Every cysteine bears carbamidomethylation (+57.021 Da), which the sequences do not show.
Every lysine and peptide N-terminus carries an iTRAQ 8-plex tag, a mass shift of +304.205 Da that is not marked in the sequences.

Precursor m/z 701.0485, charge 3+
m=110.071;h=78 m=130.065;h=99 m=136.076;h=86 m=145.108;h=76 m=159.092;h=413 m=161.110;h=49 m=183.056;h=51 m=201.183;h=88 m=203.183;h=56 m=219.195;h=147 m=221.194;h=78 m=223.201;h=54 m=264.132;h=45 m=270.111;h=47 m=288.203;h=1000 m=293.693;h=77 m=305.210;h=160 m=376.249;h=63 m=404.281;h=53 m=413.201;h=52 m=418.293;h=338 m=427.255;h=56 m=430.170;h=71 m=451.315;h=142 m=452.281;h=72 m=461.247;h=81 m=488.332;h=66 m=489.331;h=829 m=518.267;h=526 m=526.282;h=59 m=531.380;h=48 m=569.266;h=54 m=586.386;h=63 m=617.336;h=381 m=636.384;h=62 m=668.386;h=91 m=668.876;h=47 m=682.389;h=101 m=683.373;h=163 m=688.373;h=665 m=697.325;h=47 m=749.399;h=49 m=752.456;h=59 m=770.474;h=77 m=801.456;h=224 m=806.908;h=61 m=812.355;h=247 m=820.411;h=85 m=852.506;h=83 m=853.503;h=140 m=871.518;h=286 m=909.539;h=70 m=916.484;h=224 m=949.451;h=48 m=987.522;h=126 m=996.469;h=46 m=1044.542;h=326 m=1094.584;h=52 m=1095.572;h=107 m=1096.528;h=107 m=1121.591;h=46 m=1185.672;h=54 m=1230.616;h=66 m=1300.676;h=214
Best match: LAPPSTWGADIAVGSAQR (confidence 99%)
Mods: only the fixed ones | Calculated mass: 2100.1271 Da | Error: -1.6 ppm | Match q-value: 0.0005 | Protein match: Glycine cleavage system P protein (GDCP, B7G5Z8) | Protein's organism: Phaeodactylum tricornutum | Order not fixed by the main ion series: P4-S5, S15-R18
Fragment annotation: 461.247 is y(4); 518.267 is y(5); 617.336 is y(6); 688.373 is y(7); 801.456 is y(8); 916.484 is y(9); 987.522 is y(10); 1044.542 is y(11); 1230.616 is y(12); 806.908 is y(16)^2; 418.293 is b(1); 489.331 is b(2); 586.386 is b(3); 770.474 is b(5); 871.518 is b(6); 1300.676 is b(10); 752.456 is b(5)-H2O; 853.503 is b(6)-H2O; 430.170 is int. WGAD; 159.092 is immonium W; 305.210 is intact tag

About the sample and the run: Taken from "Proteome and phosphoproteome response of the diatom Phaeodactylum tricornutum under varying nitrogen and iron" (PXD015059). This sample is of Phaeodactylum tricornutum origin. The sample: material: cells. Protein digestion was performed with trypsin. The data come from LTQ Orbitrap Velos.